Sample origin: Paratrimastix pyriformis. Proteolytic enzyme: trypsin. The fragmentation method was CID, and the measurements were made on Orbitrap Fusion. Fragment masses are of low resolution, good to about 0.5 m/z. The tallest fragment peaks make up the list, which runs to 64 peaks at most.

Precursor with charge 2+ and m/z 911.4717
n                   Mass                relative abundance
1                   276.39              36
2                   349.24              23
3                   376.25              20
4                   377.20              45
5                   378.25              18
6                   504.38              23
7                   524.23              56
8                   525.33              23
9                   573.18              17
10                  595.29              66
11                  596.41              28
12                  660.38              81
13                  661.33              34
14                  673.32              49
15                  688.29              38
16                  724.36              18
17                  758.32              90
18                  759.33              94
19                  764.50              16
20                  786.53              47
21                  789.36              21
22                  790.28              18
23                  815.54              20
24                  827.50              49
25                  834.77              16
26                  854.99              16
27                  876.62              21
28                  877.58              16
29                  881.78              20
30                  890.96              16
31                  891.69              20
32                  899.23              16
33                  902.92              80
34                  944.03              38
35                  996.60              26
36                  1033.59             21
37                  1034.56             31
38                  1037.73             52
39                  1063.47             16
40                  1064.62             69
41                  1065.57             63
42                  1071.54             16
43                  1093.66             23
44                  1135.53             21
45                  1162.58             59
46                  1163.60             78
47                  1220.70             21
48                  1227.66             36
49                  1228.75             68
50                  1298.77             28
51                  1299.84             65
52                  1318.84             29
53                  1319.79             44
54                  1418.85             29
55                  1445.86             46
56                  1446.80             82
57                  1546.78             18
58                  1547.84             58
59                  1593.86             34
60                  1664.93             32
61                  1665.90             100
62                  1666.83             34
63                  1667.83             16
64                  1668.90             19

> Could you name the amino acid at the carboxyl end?
Arginine, R.

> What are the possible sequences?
{"[+229.1629]-FFAYFQEGVVETR": "99%"}

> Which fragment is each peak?
758.32 (b4+); 660.38 (y6+); 1064.62 (y9+); 595.29 (b3+); 1162.58 (b7+); 524.23 (b2+); 1445.86 (y12+); 377.20 (b1+); 1227.66 (y10+); 276.39 (y2+); 661.33 (y6+ isotope); 1318.84 (b9+); 1298.77 (y11+); 596.41 (b3+ isotope); 525.33 (b2+ isotope); 504.38 (y4+); 349.24 (a1+); 1033.59 (b6+); 789.36 (y7+); 1546.78 (b11+)

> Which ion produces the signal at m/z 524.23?
The peak at m/z 524.23 belongs to b2+, i.e. the first 2 residues (FF), charge 1+.

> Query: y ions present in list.
y2, y4, y6, y7, y9, y10, y11 and y12.

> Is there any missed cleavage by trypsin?
None present.

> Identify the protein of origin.
Flagellar protofilament ribbon protein rib74 (PAPYR_6646, A0ABQ8UEV6), residues 92 to 104.